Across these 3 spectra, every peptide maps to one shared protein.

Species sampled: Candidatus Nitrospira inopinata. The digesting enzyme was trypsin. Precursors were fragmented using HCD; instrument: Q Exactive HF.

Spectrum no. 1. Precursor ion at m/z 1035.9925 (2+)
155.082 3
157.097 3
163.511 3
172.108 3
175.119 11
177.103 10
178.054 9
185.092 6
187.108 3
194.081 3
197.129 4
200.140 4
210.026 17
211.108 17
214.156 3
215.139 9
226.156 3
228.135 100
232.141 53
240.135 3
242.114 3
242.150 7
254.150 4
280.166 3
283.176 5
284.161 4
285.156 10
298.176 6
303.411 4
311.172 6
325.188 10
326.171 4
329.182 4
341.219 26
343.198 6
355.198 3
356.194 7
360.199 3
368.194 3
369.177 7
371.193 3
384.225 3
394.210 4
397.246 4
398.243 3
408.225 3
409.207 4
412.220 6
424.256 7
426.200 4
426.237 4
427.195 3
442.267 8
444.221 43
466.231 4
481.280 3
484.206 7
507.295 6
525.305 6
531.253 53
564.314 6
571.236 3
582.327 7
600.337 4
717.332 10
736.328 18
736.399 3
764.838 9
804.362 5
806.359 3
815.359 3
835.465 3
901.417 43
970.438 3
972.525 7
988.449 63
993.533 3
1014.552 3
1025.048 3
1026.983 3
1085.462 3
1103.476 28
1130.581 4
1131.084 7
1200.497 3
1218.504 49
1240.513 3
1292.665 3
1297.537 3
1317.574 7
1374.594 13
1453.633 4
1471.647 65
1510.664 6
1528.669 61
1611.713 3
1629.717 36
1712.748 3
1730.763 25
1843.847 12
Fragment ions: int GP at 155.082; int GV at 157.097; y1 at 175.119; int SP at 185.092; int LT-18 at 197.129; a2 at 200.140; b2-17 at 211.108; int QL-28 at 214.156; int LT at 215.139; b2 at 228.135; y2 at 232.141; int QL at 242.150; int PGV at 254.150; int GPGV at 311.172; int QLT-18 at 325.188; b3 at 341.219; int QLT at 343.198; int PGVD at 369.177; b4-18 at 424.256; y4-17 at 427.195; b4 at 442.267; y4 at 444.221; int PGVDD at 484.206; b5-18 at 525.305; y5 at 531.253; int PGVDDS at 571.236; b6-18 at 582.327; b6 at 600.337; y6 at 717.332; y14(2+) at 736.328; b8-18 at 736.399; y15(2+) at 764.838; y7 at 804.362; y16-18(2+) at 806.359; y16(2+) at 815.359; b9-18 at 835.465; y8 at 901.417; y9-18 at 970.438; y9 at 988.449; p-18(2+) at 1026.983; y10-18 at 1085.462; y10 at 1103.476; y11-18 at 1200.497; y11 at 1218.504; y12 at 1317.574; y13 at 1374.594; y14-18 at 1453.633; y14 at 1471.647; y15-18 at 1510.664; y15 at 1528.669; y16-18 at 1611.713; y16 at 1629.717; y17-18 at 1712.748; y17 at 1730.763; y18 at 1843.847
Sequence: VQLTTGPGVDDSPSWSPDGR
Conf.: 99%

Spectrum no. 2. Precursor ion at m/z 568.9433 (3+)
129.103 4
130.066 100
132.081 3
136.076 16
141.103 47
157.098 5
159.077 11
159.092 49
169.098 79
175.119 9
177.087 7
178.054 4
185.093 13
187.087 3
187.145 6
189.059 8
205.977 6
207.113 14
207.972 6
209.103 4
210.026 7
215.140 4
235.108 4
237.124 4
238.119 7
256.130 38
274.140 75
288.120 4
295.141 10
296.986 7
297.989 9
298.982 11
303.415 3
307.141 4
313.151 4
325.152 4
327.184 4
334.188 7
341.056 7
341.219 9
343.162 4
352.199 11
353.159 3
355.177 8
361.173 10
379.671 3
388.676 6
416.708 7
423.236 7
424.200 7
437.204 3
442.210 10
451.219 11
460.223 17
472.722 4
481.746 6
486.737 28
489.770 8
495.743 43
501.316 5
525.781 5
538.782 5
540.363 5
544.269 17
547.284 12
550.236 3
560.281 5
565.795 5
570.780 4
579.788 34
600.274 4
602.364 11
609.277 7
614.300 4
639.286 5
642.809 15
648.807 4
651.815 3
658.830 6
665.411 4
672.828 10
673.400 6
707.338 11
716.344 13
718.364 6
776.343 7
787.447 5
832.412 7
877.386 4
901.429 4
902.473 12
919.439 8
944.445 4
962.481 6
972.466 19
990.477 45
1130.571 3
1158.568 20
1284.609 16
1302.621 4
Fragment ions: int AP-28 at 141.103; int SP-28 at 157.098; y2-18 at 159.077; Imm-W at 159.092; int AP at 169.098; y2 at 177.087; int SP at 185.093; a2 at 187.145; int HA at 209.103; b2 at 215.140; y3-18 at 256.130; y3 at 274.140; b3-18 at 334.188; y4-18 at 343.162; b3 at 352.199; int THN at 353.159; int PAW at 355.177; y4 at 361.173; b8(2+) at 416.708; b4 at 423.236; int PAWS at 442.210; b9-18(2+) at 451.219; b9(2+) at 460.223; b10-18(2+) at 486.737; b10(2+) at 495.743; b11(2+) at 544.269; b12-18(2+) at 570.780; b12(2+) at 579.788; y6-18 at 600.274; b13(2+) at 672.828; b14-18(2+) at 707.338; b14(2+) at 716.344; b7 at 718.364; b8 at 832.412; b9-18 at 901.429; b9 at 919.439; a10 at 962.481; b10-18 at 972.466; b10 at 990.477; a12 at 1130.571; b12 at 1158.568
Sequence: ITHAGTHNSAPAWSPAS
Conf.: 99%

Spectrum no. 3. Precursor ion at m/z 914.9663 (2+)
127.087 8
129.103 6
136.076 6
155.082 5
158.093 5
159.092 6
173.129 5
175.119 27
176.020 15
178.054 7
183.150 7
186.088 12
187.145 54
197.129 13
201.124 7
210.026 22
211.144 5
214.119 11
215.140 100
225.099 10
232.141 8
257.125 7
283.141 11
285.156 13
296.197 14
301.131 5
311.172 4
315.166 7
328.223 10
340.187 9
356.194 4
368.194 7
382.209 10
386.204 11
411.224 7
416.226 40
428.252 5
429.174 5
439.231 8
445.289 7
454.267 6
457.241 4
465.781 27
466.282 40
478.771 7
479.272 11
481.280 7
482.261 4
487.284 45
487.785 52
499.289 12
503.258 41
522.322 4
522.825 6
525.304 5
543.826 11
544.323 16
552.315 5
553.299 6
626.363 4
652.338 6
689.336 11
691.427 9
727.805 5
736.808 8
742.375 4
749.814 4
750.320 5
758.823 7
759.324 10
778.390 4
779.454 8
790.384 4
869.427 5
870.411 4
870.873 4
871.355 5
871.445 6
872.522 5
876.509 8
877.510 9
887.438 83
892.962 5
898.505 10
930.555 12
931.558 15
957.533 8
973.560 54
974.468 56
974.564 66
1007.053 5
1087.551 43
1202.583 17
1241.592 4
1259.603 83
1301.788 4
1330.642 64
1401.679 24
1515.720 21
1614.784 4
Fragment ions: y1-17 at 158.093; Imm-W at 159.092; int TV-28 at 173.129; y1 at 175.119; int NA at 186.088; a2 at 187.145; b2-18 at 197.129; int TV at 201.124; int VN at 214.119; b2 at 215.140; y2 at 232.141; int NAA at 257.125; int VNA at 285.156; b3-18 at 296.197; int TVN at 315.166; int VNAA at 356.194; int TVNA at 386.204; b4-17 at 411.224; y4 at 416.226; b4 at 428.252; b5-18 at 481.280; b5-17 at 482.261; b5 at 499.289; y5 at 503.258; b6-18 at 552.315; b6-17 at 553.299; y6 at 689.336; b8 at 742.375; y7 at 790.384; y8-18 at 869.427; y8-17 at 870.411; y8 at 887.438; y9 at 974.468; y10 at 1087.551; y11 at 1202.583; y12-18 at 1241.592; y12 at 1259.603; y13 at 1330.642; y14 at 1401.679; y15 at 1515.720; y16 at 1614.784
Sequence: LTVNAAGDLSPTWSPSGR
Conf.: 99%

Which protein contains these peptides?
TolB protein, periplasmic protein involved in the tonb-independent uptake of group A colicins (NITINOP_1947, A0A0S4KRE9).

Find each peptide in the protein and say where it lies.
LTVNAAGDLSPTWSPSGR (296-313), VQLTTGPGVDDSPSWSPDGR (383-402), ITHAGTHNSAPAWSPAS (429-445).

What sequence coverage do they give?
Coverage: 55 of 445 residues, 12%.